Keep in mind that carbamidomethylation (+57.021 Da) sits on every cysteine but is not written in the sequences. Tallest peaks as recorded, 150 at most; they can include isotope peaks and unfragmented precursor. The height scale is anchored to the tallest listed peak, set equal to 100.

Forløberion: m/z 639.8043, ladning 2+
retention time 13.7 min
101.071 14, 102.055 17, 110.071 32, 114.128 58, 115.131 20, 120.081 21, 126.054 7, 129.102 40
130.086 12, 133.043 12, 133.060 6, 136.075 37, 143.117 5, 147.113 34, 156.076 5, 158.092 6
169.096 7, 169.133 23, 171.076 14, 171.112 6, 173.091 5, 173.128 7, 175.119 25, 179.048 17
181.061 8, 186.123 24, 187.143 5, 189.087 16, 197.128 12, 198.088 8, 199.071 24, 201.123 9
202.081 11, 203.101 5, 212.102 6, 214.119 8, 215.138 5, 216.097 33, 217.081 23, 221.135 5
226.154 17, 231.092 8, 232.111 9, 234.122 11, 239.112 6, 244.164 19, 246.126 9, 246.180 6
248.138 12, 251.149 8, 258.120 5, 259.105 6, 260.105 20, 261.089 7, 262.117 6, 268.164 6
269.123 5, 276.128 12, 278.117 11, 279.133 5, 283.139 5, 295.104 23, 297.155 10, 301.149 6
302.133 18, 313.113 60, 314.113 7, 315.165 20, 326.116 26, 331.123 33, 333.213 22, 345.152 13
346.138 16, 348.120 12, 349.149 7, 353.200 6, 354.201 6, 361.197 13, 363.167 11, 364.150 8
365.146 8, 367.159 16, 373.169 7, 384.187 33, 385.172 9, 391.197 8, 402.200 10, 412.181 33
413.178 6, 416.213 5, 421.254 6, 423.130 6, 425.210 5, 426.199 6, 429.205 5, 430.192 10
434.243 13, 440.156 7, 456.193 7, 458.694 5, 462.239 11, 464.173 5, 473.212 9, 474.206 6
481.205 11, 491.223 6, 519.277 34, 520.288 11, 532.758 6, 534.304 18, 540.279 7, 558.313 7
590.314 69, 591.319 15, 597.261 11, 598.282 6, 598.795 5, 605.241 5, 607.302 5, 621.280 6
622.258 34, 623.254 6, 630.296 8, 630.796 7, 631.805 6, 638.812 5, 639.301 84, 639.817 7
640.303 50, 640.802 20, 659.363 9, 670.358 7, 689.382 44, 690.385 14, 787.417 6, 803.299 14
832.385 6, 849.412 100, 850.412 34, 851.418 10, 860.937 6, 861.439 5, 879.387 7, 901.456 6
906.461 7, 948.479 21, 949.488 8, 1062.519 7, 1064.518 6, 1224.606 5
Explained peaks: 147.113 y1 +K | 246.180 y2 +V | 333.213 y3 +S | 519.277 y5 +GE | 590.314 y6 +A | 689.382 y7 +V | 849.412 y8 +C | 425.210 y8^2 | 948.479 y9 +V | 1062.519 y10 +N | 217.081 b2 +ES | 331.123 b3 +N | 430.192 b4 +V | 129.102 y1-18 | 130.086 y1-17 | 832.385 y8-17 | 199.071 b2-18 | 313.113 b3-18 | 412.181 b4-18 | 102.055 a1 | 189.087 a2 | 402.200 a4 | 283.139 int. SNV-18 | 301.149 int. SNV | 373.169 int. GESV | 133.043 Imm-C(cam) | 314.113 b3-18+i | 591.319 y6+i | 690.385 y7+i | 850.412 y8+i | 851.418 y8+2i | 949.488 y9+i
Assignment: ESNVCVAGESVK
Confidence in the match: 99%
Chemical formula: C51H87N15O21S; Monoisotopic mass: 1277.5922 Da; Precursor error: +1.5 ppm; Share of listed intensity explained: 35%; Backbone bonds with an ion: 9 of 11; Neutral mass: 1277.594 Da; Order not shown by the fragments: E1-S2, G8-E9

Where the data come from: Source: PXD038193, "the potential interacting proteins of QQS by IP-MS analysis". The sample was taken from Arabidopsis thaliana. Sample conditions: material: anthers; time: flower stage 12-15; genotype: wild type; extract: anti-FLAG immunoprecipitation. For digestion, trypsin was used. Measured on LTQ (HCD).